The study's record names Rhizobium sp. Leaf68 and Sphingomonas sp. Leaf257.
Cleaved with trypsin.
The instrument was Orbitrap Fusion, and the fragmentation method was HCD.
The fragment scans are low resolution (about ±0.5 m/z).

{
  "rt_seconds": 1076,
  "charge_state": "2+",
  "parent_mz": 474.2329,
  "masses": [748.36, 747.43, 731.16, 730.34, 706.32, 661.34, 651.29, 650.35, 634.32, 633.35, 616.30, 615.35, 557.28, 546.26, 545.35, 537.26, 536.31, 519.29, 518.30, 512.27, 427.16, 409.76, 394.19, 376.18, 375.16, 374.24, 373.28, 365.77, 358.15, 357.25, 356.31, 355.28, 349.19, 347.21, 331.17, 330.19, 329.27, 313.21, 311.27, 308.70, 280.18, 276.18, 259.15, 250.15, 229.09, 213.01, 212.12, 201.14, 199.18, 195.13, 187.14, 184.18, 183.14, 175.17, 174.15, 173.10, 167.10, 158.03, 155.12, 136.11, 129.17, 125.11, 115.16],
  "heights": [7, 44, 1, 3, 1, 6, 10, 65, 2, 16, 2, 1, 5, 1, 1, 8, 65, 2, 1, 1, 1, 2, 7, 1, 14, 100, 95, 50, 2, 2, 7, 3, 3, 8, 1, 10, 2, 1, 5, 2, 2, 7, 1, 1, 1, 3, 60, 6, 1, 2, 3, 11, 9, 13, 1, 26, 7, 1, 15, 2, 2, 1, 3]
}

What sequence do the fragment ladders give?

The precursor appears at m/z 474.2329 with charge 2+; its neutral mass is 946.451 Da.

y ions, from the C-terminus, starting at water plus a proton (19.018):
y1 175.17: +156.15 = R
y2 276.18: +101.01 = T
y3 373.28: +97.10 = P
y4 536.31: +163.03 = Y
y5 650.35: +114.04 = N
y6 747.43: +97.08 = P
Last y ion to whole peptide (MH+): 200.03 = maybe A + E, or L/I + S, or T + V; order not shown

Combined: {200.03}PNYPTR. These steps give only the mass of each gap.

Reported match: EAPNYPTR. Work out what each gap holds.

EA weighs 200.080, for the gap of 200.03.
Calculated mass 946.451 Da; observed 946.451 Da.

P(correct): 0.99
Fragment ions: {"374.24": "y6++", "373.28": "y3", "650.35": "y5", "536.31": "y4", "747.43": "y6", "173.10": "a2", "633.35": "y5-NH3", "175.17": "y1", "651.29": "y5 isotope", "183.14": "b2-H2O", "537.26": "y4 isotope", "276.18": "y2", "356.31": "y3-NH3", "394.19": "b4-H2O", "748.36": "y6 isotope", "201.14": "b2", "557.28": "b5-H2O", "730.34": "y6-NH3", "355.28": "y3-H2O", "634.32": "y5-NH3 isotope", "136.11": "Y immonium", "519.29": "y4-NH3", "357.25": "y3-NH3 isotope", "731.16": "y6-NH3 isotope"}